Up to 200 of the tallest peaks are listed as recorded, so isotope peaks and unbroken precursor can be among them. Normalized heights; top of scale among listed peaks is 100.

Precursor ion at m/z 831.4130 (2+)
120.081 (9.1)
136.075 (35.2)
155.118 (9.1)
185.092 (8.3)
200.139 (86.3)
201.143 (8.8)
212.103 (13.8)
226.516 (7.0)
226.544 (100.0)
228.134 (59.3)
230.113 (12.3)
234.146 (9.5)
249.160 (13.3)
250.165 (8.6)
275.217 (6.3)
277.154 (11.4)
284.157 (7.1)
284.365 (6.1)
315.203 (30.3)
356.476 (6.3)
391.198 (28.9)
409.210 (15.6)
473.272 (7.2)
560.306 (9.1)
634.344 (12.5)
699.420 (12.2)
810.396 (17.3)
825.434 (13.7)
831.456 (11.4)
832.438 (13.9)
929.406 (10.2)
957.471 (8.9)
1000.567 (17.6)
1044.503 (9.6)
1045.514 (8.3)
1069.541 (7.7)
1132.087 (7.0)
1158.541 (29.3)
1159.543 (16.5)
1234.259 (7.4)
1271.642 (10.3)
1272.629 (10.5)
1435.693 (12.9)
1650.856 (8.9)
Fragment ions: 200.14: a2, 228.13: b2, 136.08: imm(Y), 315.20: y3, 1158.54: y11, 391.20: b3, 810.40: y8, 1159.54: y11 iso1, 249.16: internal-IY-CO, 277.15: internal-IY, 1271.64: y12, 1044.50: y10, 560.31: y6, 120.08: imm(F), 957.47: y9, 201.14: a2 iso1, 1045.51: y10 iso1, 473.27: y5
Suggested sequence: NIYINSFSYSSAPAK
Estimated confidence: near certain
Elemental formula: C76H112N18O24; Calculated mass: 1660.8097 Da; Precursor mass error: +1.1 ppm; Explained intensity: 53%; Bond coverage: 9 of 14; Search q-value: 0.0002; Order taken from the database: N1-I2, S8-Y9, S11-A12, P13-K15

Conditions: Taxon: Fomitopsis pinicola. Digestion protease: trypsin. Instrument = Orbitrap Exploris 480.